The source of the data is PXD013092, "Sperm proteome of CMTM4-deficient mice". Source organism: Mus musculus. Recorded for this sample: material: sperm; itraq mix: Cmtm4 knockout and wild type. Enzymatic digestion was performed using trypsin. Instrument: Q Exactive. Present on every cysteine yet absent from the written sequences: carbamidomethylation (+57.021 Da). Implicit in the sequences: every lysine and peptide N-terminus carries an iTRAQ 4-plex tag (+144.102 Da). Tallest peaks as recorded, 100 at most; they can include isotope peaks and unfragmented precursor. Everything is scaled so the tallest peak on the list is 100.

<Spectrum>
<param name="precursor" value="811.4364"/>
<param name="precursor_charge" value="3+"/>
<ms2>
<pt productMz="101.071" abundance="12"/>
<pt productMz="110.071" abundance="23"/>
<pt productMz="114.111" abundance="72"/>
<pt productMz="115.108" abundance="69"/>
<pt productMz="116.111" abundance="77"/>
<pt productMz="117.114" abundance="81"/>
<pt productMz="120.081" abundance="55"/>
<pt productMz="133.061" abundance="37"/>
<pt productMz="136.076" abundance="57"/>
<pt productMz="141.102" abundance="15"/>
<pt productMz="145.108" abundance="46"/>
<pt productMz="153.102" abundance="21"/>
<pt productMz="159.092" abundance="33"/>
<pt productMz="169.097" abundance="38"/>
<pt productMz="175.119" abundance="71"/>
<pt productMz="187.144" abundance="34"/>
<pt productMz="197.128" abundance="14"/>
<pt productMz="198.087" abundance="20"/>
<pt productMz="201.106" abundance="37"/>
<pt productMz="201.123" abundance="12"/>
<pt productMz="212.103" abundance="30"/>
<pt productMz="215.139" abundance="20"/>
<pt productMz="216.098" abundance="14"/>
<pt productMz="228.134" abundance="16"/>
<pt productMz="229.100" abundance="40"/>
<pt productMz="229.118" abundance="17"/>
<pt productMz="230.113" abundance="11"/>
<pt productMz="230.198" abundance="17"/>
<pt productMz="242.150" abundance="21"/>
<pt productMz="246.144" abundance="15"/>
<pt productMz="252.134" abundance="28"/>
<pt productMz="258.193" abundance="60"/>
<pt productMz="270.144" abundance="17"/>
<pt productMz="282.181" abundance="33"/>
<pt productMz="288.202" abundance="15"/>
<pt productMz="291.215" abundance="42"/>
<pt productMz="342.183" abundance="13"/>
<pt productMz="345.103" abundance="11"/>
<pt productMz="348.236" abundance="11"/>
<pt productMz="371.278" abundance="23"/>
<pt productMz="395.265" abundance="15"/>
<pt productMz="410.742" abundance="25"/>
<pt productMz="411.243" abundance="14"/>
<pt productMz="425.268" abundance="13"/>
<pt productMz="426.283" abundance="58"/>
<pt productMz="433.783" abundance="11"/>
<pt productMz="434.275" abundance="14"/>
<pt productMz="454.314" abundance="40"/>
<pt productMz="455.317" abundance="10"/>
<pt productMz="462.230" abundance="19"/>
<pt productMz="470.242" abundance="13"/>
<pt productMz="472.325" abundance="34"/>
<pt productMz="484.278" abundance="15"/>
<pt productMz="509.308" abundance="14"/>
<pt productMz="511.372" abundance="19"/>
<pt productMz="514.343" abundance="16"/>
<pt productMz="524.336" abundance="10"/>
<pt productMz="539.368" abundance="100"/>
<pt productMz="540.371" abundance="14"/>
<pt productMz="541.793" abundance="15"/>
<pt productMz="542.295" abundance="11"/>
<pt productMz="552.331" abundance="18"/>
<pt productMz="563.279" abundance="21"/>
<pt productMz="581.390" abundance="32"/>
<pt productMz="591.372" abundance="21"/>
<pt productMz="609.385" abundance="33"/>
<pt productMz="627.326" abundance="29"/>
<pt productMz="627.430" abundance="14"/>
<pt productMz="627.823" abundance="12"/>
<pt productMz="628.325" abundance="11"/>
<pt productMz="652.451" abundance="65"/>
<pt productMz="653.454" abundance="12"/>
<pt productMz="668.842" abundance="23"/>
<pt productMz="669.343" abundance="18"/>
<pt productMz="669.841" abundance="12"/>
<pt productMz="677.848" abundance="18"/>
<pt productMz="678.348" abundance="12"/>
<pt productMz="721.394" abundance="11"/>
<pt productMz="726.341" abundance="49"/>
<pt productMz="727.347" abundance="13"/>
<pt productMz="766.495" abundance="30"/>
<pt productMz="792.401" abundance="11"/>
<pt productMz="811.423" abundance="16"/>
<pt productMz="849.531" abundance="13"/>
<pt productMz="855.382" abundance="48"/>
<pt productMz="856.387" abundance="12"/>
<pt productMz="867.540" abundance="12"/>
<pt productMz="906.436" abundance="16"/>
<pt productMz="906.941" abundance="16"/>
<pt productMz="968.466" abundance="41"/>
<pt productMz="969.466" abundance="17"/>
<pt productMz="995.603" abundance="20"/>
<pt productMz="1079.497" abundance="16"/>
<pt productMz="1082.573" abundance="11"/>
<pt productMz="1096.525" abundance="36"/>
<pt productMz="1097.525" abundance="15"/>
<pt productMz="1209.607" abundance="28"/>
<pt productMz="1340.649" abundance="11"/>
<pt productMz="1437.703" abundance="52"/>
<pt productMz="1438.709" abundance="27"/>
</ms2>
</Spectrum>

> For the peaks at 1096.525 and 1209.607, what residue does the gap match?
The separation is 113.082, consistent with leucine or isoleucine (L/I) at residue mass 113.084.

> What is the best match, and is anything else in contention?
{"IPALLNTQPMLQLEYTATDR": "99%"}

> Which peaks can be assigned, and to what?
{"175.12": "y1", "462.23": "y4", "563.28": "y5", "726.34": "y6", "855.38": "y7", "968.47": "y8", "1096.53": "y9", "1209.61": "y10", "1340.65": "y11", "1437.70": "y12", "258.19": "b1", "426.28": "b3", "539.37": "b4", "652.45": "b5", "766.50": "b6", "867.54": "b7", "995.60": "b8", "1079.50": "y9-NH3", "849.53": "b7-H2O", "230.20": "a1", "511.37": "a4", "282.18": "internal PAL", "342.18": "internal PML", "395.27": "internal PALL", "470.24": "internal QPML", "484.28": "internal LQLE", "509.31": "internal PALLN", "101.07": "immonium Q", "136.08": "immonium Y", "145.11": "intact tag", "114.11": "reporter ion", "115.11": "reporter ion", "116.11": "reporter ion", "117.11": "reporter ion", "540.37": "b4 iso1", "653.45": "b5 iso1", "727.35": "y6 iso1", "856.39": "y7 iso1", "969.47": "y8 iso1", "1097.53": "y9 iso1", "1438.71": "y12 iso1"}

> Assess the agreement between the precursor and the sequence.
Using the theoretical m/z of 811.4374, one obtains an error of -1.2 ppm.

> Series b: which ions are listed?
b1, b3, b4, b5, b6, b7 and b8.